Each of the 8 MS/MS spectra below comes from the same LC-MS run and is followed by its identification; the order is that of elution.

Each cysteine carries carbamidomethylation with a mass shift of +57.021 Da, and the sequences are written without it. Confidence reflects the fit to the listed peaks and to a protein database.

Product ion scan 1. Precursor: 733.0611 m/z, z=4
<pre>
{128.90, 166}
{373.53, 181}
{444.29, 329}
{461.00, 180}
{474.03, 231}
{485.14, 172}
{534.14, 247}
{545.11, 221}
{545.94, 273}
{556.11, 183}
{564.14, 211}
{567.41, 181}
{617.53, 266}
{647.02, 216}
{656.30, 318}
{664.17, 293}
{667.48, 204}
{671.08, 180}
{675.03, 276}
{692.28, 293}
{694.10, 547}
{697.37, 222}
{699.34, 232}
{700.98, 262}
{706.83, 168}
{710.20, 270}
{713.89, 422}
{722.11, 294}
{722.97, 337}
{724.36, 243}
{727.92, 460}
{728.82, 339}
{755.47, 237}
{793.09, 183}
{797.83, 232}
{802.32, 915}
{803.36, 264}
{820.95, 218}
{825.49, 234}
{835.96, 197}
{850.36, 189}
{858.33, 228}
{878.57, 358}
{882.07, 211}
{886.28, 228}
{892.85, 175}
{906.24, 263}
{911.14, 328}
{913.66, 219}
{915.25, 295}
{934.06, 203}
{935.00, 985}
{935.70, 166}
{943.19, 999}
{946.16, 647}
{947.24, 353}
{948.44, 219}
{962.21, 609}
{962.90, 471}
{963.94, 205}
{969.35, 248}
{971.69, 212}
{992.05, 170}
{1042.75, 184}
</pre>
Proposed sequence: YHDM[Oxidation]GGGGGGGVGGGGGSNAYSMQPHHQQR
Certainty: very likely
Modifications: oxidation on M4; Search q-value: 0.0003; Residues whose order the peaks leave open: Y1-G8, V12-G16, G17-A20, Y21-Q24, P25-R30
Peak annotations:
y6: 802.32
y10 2+: 656.30
y14 2+: 820.95
y22 3+: 713.89
b11: 962.21
b4-H2O: 545.11
y18 2+ or b22 2+: 935.00
y6 iso1: 803.36

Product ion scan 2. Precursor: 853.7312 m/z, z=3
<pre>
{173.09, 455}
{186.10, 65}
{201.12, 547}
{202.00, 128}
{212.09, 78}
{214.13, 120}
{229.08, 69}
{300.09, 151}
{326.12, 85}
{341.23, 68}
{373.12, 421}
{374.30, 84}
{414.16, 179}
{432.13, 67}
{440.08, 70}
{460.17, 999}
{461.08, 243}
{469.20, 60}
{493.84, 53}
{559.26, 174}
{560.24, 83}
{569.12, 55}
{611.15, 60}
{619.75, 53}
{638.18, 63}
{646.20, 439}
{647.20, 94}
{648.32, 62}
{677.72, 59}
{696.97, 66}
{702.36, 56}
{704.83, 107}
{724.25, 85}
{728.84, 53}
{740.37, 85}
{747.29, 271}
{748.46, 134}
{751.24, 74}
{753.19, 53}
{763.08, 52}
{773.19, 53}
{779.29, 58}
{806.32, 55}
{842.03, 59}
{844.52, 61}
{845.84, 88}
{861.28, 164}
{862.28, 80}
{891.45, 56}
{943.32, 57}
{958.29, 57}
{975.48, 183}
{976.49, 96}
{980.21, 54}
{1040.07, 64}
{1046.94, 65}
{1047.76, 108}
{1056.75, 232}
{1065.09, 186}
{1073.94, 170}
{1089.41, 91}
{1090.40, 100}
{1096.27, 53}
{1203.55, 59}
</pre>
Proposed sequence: TVVNPNNNNTSNSNNNNTSVSPTR
Certainty: near certain
Modifications: none; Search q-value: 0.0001; Residues whose order the peaks leave open: T1-V2, P5-S13, P22-R24
Peak annotations:
y3: 373.12
y4: 460.17
y5: 559.26
y6: 646.20
y7: 747.29
y8: 861.28
y9: 975.48
y10: 1089.41
y11: 1203.55
y20 2+: 1073.94
b2: 201.12
b3: 300.09
b4: 414.16
a2: 173.09
y3 iso1: 374.30
y4 iso1: 461.08
y5 iso1: 560.24
y6 iso1: 647.20
y7 iso1: 748.46
y8 iso1: 862.28
y9 iso1: 976.49

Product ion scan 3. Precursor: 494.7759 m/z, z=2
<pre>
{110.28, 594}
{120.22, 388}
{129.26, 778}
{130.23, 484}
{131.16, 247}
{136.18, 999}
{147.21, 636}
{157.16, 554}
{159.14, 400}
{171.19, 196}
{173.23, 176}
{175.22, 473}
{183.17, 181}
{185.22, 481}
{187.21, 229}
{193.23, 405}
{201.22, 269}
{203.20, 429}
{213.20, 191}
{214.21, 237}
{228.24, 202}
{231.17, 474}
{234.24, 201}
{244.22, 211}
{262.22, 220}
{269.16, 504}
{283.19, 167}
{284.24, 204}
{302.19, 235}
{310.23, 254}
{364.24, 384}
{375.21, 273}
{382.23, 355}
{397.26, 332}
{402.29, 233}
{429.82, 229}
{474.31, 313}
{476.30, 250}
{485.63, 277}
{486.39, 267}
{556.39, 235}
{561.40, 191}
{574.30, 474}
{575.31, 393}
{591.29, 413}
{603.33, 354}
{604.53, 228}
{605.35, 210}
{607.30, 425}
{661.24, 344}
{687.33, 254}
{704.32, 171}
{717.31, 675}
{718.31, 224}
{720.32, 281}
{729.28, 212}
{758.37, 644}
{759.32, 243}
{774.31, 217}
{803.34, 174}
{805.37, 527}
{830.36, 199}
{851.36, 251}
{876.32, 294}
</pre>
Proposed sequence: SAINEVVTR
Certainty: very likely
Modifications: none; Residues whose order the peaks leave open: S1-A2, V7-T8
Peak annotations:
y1: 175.22
y3: 375.21
y4: 474.31
y5: 603.33
y5 2+: 302.19
y6: 717.31
y7: 830.36
b2: 159.14
y1-H2O: 157.16
a3: 244.22
precursor-H2O 2+: 485.63
y6 iso1: 718.31

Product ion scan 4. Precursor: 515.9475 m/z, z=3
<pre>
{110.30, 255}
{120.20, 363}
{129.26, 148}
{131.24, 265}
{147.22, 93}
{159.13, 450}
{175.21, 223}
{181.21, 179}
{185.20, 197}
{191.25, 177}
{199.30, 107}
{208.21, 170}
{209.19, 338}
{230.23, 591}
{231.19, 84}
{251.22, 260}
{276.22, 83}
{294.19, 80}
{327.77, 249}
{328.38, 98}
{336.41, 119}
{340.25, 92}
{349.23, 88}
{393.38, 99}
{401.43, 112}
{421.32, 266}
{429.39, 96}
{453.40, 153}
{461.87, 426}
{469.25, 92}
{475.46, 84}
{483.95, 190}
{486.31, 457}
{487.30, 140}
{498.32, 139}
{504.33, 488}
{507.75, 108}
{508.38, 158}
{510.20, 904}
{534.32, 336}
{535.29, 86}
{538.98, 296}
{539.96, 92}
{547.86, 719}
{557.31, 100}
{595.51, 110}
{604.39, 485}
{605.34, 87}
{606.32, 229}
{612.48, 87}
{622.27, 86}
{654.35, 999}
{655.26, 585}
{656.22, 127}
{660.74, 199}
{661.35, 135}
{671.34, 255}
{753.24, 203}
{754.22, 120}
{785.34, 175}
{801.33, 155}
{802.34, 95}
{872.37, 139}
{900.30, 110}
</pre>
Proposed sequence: QPLLGDHNHLFVR
Certainty: near certain
Modifications: none; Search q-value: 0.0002; Residues whose order the peaks leave open: Q1-P2, G5-D6, F11-V12
Peak annotations:
y1: 175.21
y3: 421.32
y4: 534.32
y5: 671.34
y5 2+: 336.41
y6: 785.34
y6 2+: 393.38
y7 2+: 461.87
y9 2+: 547.86
y10 2+: 604.39
y11 2+: 660.74
b2-H2O: 208.21
b8-H2O 2+: 429.39
precursor-H2O 3+: 510.20
F immonium: 120.20
y4 iso1: 535.29

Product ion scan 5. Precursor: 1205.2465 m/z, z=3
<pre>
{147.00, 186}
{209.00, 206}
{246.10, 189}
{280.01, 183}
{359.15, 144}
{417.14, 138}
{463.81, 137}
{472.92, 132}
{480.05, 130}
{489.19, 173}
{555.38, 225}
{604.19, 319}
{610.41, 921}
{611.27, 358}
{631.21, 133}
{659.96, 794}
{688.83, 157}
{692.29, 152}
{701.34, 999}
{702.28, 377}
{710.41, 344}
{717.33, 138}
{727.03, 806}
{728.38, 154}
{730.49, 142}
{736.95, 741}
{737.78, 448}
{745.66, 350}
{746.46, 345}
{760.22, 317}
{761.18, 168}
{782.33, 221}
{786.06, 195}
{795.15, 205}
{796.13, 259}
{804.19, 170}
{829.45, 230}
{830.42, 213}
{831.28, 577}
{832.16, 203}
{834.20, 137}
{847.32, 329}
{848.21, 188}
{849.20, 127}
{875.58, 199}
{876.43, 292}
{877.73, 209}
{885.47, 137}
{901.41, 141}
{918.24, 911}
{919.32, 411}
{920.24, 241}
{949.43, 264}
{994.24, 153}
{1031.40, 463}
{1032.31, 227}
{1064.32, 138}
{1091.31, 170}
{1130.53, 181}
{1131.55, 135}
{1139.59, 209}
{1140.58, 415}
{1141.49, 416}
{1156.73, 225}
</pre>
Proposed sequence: HAAHTLESPFQVTAVCFGDTGEQVISGGIDNEVK
Certainty: near certain
Modifications: only the fixed ones; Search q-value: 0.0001; Residues whose order the peaks leave open: H1-A2, T5-L6, P9-F10, V15-C16, G18-Q23, N31-E32
Peak annotations:
y1: 147.00
y2: 246.10
y4: 489.19
y5: 604.19
y6: 717.33
y6 2+: 359.15
y8: 831.28
y9: 918.24
y10: 1031.40
y11: 1130.53
b2: 209.00
b3: 280.01
b4: 417.14
b6: 631.21
b7: 760.22
b8: 847.32
b10: 1091.31
b11 2+: 610.41
b12 2+: 659.96
b13 2+: 710.41
b14 2+: 745.66
b16 2+: 875.58
b17 2+: 949.43
b33 3+: 1156.73
y22-H2O 2+: 1139.59
b7 iso1: 761.18
y8 iso1: 832.16
b8 iso1: 848.21
y9 iso1: 919.32
y10 iso1: 1032.31
y11 iso1: 1131.55

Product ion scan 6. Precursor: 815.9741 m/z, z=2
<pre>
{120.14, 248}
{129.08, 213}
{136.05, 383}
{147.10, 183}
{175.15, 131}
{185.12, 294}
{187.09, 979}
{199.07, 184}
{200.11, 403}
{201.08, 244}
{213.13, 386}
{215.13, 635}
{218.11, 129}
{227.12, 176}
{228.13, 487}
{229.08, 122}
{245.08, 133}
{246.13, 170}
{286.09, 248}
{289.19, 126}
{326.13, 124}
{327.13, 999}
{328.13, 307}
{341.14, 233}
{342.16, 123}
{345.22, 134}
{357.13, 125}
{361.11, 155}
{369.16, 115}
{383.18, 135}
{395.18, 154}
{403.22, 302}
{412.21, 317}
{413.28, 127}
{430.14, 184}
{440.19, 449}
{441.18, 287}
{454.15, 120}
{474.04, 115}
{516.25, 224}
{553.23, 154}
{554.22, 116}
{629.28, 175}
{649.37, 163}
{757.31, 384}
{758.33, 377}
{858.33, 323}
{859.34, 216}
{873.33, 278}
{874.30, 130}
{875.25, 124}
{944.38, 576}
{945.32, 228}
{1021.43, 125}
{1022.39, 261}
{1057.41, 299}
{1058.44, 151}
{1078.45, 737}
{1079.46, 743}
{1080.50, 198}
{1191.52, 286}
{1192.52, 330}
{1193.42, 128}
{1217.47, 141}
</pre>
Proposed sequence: VLNILGYTPTELLGK
Certainty: near certain
Modifications: none; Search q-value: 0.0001; Residues whose order the peaks leave open: V1-L2, P9-E11, L12-G14
Peak annotations:
y1: 147.10
y4: 430.14
y7: 757.31
y8: 858.33
y9: 1021.43
y10: 1078.45
y11: 1191.52
b2: 213.13
b3: 327.13
b4: 440.19
b5: 553.23
y1-H2O: 129.08
a2: 185.12
y4-H2O or a4: 412.21
Y immonium: 136.05
y8 iso1: 859.34

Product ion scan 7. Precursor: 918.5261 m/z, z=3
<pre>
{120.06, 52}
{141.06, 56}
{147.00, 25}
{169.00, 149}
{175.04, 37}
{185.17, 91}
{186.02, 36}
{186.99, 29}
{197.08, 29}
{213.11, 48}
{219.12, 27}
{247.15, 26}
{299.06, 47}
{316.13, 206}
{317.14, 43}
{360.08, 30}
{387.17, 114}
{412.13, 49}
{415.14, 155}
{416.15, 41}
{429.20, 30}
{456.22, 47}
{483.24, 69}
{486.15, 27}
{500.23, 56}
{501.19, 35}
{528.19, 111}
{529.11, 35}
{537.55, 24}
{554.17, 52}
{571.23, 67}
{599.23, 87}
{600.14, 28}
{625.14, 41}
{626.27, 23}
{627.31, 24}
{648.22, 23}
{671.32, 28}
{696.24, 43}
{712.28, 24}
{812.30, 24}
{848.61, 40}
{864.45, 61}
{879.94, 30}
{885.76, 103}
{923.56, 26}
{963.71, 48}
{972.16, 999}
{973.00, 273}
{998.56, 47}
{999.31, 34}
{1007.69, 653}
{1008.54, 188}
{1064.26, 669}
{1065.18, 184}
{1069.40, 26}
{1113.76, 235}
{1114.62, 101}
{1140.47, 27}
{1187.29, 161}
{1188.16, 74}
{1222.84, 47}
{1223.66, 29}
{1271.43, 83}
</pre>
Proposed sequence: LVPAFVLAPVYQNYPLRPWLLQR
Certainty: near certain
Modifications: none; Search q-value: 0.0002; Residues whose order the peaks leave open: L1-V2, L7-A8, V10-Q22
Peak annotations:
y1: 175.04
y14 2+: 923.56
y15 2+: 972.16
y17 2+: 1064.26
y18 2+: 1113.76
y19 2+: 1187.29
y20 2+: 1222.84
y21 2+: 1271.43
b2: 213.11
b5: 528.19
b6: 627.31
a2: 185.17
b10 or y16 2+: 1007.69
F immonium: 120.06
b5 iso1: 529.11

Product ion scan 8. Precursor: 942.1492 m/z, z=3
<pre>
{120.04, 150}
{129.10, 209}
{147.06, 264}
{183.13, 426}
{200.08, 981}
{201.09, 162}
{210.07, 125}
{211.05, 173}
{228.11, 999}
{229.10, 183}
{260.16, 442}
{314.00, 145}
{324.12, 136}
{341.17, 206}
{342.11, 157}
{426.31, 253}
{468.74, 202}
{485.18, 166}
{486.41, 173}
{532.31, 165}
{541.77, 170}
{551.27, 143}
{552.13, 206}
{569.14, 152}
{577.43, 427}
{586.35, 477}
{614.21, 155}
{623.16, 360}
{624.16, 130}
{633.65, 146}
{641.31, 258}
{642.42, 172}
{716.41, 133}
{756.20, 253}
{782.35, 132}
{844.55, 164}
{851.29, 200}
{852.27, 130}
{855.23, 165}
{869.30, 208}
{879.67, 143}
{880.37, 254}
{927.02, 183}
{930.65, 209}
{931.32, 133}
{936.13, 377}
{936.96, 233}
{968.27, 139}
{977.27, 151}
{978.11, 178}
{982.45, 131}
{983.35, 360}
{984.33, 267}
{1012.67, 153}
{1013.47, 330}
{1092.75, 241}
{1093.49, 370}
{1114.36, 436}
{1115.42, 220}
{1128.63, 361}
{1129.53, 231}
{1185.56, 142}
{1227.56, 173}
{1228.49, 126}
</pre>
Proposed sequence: QVINNACATQAILSLLMNLDHEDIK
Certainty: near certain
Modifications: only the fixed ones; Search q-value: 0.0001; Residues whose order the peaks leave open: Q1-V2, A8-T9, Q10-A11, I12-L15, H21-D23
Peak annotations:
y1: 147.06
y2: 260.16
y5: 641.31
y6: 756.20
y7: 869.30
y8: 983.35
y9: 1114.36
y10: 1227.56
y10 2+: 614.21
y16 2+: 927.02
y18 2+: 1013.47
y19 2+: 1093.49
y20 2+: 1128.63
y21 2+: 1185.56
b2: 228.11
b3: 341.17
b5: 569.14
b11 2+: 586.35
b20 2+: 1092.75
y1-H2O: 129.10
b2-H2O: 210.07
b2-NH3: 211.05
b3-NH3: 324.12
b5-H2O: 551.27
b7-H2O: 782.35
a2: 200.08
precursor-H2O 3+: 936.13
y8 iso1: 984.33
y9 iso1: 1115.42
y10 iso1: 1228.49

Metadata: The study's record names Drosophila melanogaster and Homo sapiens. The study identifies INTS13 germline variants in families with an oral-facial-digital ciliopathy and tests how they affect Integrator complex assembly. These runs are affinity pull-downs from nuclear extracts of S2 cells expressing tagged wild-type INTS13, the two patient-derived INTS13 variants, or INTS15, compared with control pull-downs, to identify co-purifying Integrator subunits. For digestion, trypsin was used. The instrument in this experiment was Orbitrap Fusion. Low-resolution MS/MS; allow 0.5 m/z on fragment masses.